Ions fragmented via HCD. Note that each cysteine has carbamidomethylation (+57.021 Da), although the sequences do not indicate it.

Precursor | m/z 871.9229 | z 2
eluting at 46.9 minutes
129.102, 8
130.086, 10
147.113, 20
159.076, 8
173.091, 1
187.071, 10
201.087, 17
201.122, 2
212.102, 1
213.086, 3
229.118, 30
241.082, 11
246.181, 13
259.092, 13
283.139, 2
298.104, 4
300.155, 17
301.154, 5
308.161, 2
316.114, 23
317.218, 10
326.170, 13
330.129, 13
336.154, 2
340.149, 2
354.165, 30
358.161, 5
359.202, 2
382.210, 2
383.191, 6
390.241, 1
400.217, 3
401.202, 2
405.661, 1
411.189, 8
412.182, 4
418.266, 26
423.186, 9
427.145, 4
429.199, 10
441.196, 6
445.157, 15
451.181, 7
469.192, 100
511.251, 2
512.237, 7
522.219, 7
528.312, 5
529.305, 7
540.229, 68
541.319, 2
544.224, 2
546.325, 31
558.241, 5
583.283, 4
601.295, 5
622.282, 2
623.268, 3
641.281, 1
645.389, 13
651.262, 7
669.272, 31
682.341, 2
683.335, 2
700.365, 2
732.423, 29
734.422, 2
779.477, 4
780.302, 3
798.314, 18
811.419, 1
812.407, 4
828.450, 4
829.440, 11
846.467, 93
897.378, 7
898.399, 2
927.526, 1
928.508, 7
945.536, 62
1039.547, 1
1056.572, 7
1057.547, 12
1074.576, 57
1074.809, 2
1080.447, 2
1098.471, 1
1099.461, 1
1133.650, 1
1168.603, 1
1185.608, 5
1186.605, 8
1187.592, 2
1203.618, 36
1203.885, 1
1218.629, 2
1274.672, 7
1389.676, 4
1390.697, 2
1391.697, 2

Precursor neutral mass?
Subtract 1.00728 from the m/z and multiply the result by 2: 1741.831 Da.

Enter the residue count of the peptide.
16 residues.

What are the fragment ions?
147.113 is y1 +K, 246.181 is y2 +V, 317.218 is y3 +A, 418.266 is y4 +T, 546.325 is y5 +Q, 645.389 is y6 +V, 732.423 is y7 +S, 846.467 is y8 +N, 945.536 is y9 +V, 1074.576 is y10 +E, 1203.618 is y11 +E, 1389.676 is y13 +DA, 241.082 is b2 +[Gln->pyro-Glu]-QE, 354.165 is b3 +I, 469.192 is b4 +D, 540.229 is b5 +A, 669.272 is b6 +E, 798.314 is b7 +E, 897.378 is b8 +V, 129.102 is y1-H2O, 130.086 is y1-NH3, 528.312 is y5-H2O, 828.450 is y8-H2O, 829.440 is y8-NH3, 927.526 is y9-H2O, 928.508 is y9-NH3, 1056.572 is y10-H2O, 1057.547 is y10-NH3, 1185.608 is y11-H2O, 336.154 is b3-H2O, 451.181 is b4-H2O, 522.219 is b5-H2O, 651.262 is b6-H2O, 780.302 is b7-H2O, 1080.447 is b10-H2O, 213.086 is a2, 326.170 is a3, 441.196 is a4, 512.237 is a5, 641.281 is a6, 159.076 is internal-DA-CO, 173.091 is internal-TA, 187.071 is internal-DA, 201.087 is internal-AE, 201.122 is internal-ID-CO, 229.118 is internal-ID, 259.092 is internal-EE, 298.104 is internal-DAE-H2O, 300.155 is internal-IDA, 316.114 is internal-DAE, 330.129 is internal-AEE, 340.149 is internal-EID-H2O, 358.161 is internal-EID, 400.217 is internal-VNSV, 429.199 is internal-EIDA, 445.157 is internal-DAEE

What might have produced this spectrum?
1. [Gln->pyro-Glu]-QEIDAEEVNSVQTAVK - near certain, 99%

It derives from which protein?
Beta-taxilin (TXLNB, Q8N3L3), residues 486 to 501.

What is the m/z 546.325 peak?
Assignment for m/z 546.325: y5, i.e. the last 5 residues (QTAVK), charge 1+.

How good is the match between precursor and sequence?
The expected m/z is 871.9258, making the error -3.3 ppm.

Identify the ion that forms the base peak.
The peak at m/z 469.192 is the ion b4, which here means the first 4 residues (QEID), charge 1+.